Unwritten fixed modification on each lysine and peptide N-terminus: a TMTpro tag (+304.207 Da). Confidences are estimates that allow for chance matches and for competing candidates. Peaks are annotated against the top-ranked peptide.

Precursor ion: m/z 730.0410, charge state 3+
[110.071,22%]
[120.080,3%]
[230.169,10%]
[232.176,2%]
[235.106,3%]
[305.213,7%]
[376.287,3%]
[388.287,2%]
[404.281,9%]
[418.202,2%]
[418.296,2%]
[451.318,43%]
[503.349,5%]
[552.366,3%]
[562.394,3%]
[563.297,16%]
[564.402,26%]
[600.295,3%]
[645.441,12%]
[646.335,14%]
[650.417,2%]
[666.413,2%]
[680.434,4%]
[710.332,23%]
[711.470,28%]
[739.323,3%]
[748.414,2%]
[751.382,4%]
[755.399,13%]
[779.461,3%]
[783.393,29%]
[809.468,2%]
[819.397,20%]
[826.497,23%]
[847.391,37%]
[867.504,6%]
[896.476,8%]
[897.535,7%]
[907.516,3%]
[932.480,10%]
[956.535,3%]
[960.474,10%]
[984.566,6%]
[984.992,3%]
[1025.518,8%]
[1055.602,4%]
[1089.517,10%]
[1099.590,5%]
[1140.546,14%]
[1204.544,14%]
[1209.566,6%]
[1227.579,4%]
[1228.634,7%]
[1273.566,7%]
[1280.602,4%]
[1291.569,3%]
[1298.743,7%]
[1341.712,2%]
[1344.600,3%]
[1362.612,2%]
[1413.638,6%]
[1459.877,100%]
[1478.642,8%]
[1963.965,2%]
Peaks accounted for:
| m/z | ion |
|---|---|
| 451.318 | y1 +K |
| 564.402 | y2 +I |
| 711.470 | y3 +F |
| 826.497 | y4 +N(deam) |
| 897.535 | y5 +A |
| 984.566 | y6 +S |
| 1099.590 | y7 +D |
| 1228.634 | y8 +E |
| 1341.712 | y9 +L |
| 563.297 | b2 +EE |
| 710.332 | b3 +M(ox) |
| 847.391 | b4 +H |
| 960.474 | b5 +L |
| 1089.517 | b6 +E |
| 1204.544 | b7 +D |
| 1291.569 | b8 +S |
| 1362.612 | b9 +A |
| 739.323 | b10 2+ +N(deam) |
| 809.468 | y4-NH3 |
| 646.335 | b3-CH4SO |
| 783.393 | b4-CH4SO |
| 896.476 | b5-CH4SO |
| 1025.518 | b6-CH4SO |
| 1140.546 | b7-CH4SO |
| 1227.579 | b8-CH4SO |
| 1273.566 | b8-H2O |
| 1344.600 | b9-H2O |
| 1413.638 | b10-CH4SO |
| 819.397 | a4 |
| 932.480 | a5 |
| 110.071 | imm(H) |
| 120.080 | imm(F) |
| 305.213 | cleaved tag |
ID: EEM(ox)HLEDSAN(deam)FIK
ID confidence: 99%
Share of listed intensity explained: 64%; Backbone bonds with an ion: 11 of 12; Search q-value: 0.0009; Taxon: Mus musculus; Observed mass: 2187.101 Da

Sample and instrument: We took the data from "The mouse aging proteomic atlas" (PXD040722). The sample was sourced from Mus musculus. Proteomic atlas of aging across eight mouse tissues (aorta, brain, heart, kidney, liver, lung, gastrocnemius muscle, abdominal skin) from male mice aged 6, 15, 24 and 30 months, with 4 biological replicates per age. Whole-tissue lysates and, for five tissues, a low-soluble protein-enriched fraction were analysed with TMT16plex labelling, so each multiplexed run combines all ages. Digest: trypsin. Instrument: Orbitrap Fusion Lumos.